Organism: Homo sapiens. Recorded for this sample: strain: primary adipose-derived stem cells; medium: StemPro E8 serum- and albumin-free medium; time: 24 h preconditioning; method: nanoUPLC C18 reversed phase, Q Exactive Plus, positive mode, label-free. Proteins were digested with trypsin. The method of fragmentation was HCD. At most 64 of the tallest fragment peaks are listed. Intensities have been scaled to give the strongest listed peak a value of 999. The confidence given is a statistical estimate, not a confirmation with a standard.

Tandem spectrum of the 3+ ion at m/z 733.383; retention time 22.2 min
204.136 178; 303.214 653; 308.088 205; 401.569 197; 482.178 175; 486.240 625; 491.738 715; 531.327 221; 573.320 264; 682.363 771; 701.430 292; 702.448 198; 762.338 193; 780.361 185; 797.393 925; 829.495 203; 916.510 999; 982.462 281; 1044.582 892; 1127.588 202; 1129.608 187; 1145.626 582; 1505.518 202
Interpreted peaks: 303.214 y2 +RK; 531.327 y4 +LD; 701.430 y6 +GL; 829.495 y7 +Q; 916.510 y8 +S; 1044.582 y10 +GA; 1145.626 y11 +T; 573.320 y11^2; 486.240 b4; 682.363 b6 +PV; 797.393 b7 +D; 982.462 b9 +QG; 491.738 b9^2; 780.361 b7-17
Top candidate: RNQSPVDQGATGASQGLLDRK
Conf.: 0.99
Modified residues: none | Cleavages seen: 11 of 20